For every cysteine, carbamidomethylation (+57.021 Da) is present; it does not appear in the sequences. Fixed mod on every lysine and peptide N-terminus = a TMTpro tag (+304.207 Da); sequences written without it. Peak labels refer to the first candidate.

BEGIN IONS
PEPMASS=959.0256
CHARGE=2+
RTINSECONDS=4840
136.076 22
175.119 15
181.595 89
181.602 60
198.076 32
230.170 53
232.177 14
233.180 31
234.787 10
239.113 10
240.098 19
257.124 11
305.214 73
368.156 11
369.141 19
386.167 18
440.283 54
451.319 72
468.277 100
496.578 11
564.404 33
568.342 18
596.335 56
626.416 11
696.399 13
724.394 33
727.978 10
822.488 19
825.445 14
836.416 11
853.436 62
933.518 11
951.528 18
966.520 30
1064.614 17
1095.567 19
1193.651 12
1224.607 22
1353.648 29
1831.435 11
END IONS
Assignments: 136.08 -> imm Y | 257.12 -> internal-QQ | 305.21 -> tag ion | 368.16 -> internal-QQE-18 | 386.17 -> internal-QQE | 440.28 -> a1 | 451.32 -> y1 | 468.28 -> b1 | 564.40 -> y2 | 568.34 -> a2 | 596.34 -> b2 | 696.40 -> a3 | 724.39 -> b3 | 822.49 -> y4 | 825.45 -> a4 | 836.42 -> b4-17 | 853.44 -> b4 | 933.52 -> y5-18 | 951.53 -> y5 | 966.52 -> b5 | 1064.61 -> y6 | 1095.57 -> b6 | 1193.65 -> y7 | 1224.61 -> b7 | 1353.65 -> b8
Ranked matches:
  YQQELEEEIK	very strong
Calculated mass: 1916.0388 Da
Explained intensity: 66%
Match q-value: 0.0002
From protein: Atlastin-3 (Atl3, Q91YH5)
Residues: 413-422

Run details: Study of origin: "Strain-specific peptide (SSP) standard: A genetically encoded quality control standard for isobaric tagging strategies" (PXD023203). Species: Mus musculus. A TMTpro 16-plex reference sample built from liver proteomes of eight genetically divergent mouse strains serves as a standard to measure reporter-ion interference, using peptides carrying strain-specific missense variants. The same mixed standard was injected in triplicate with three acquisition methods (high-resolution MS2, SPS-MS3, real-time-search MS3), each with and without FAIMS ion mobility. Mouse liver proteins digested with trypsin, peptides labelled with TMTpro 16-plex, pooled 1:1 across channels, C18 SPE; Orbitrap Eclipse LC-MS with hrMS2, SPS-MS3 or RTS-MS3 acquisition, with or without FAIMS. Sample details: material: liver; mixed channels: liver from 8 mouse strains (129S1/SvImJ, A/J, C57BL/6J, CAST/EiJ, NOD/ShiLtJ, NZO/HlLtJ, PWK/PhJ, WSB/EiJ). The sample was digested using trypsin. Acquisition: HCD on Orbitrap Eclipse.